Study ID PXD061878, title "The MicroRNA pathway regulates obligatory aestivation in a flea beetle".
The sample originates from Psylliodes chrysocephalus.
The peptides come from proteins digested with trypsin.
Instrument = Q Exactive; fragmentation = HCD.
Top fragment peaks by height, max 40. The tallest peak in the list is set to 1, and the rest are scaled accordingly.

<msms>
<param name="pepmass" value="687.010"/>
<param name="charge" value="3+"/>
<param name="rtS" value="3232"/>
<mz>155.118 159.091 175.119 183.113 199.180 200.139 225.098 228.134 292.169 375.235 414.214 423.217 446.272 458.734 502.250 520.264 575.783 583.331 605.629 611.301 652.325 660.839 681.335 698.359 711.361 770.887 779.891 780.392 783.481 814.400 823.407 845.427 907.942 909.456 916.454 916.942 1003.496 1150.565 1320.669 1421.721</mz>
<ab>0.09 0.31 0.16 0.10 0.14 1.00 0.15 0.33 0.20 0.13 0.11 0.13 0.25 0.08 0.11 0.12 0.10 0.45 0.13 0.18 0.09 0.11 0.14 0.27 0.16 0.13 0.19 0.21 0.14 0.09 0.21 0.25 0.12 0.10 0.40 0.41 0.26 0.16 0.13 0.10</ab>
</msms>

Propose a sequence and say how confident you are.
  NIWSHTGLFSAFDHASIR: 0.99

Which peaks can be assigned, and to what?
175.119 -> y1 | 375.235 -> y3 | 446.272 -> y4 | 583.331 -> y5 | 292.169 -> y5²⁺ | 698.359 -> y6 | 845.427 -> y7 | 423.217 -> y7²⁺ | 458.734 -> y8²⁺ | 1003.496 -> y9 | 502.250 -> y9²⁺ | 1150.565 -> y10 | 575.783 -> y10²⁺ | 1320.669 -> y12 | 660.839 -> y12²⁺ | 1421.721 -> y13 | 711.361 -> y13²⁺ | 779.891 -> y14²⁺ | 823.407 -> y15²⁺ | 611.301 -> y16³⁺ | 228.134 -> b2 | 414.214 -> b3 | 909.456 -> b8 | 681.335 -> b12²⁺ | 652.325 -> y12-NH3²⁺ | 770.887 -> y14-H2O²⁺ | 814.400 -> y15-H2O²⁺ | 907.942 -> y16-NH3²⁺ | 200.139 -> a2 | 225.098 -> internal SH | 159.091 -> immonium W | 780.392 -> y14²⁺ isotope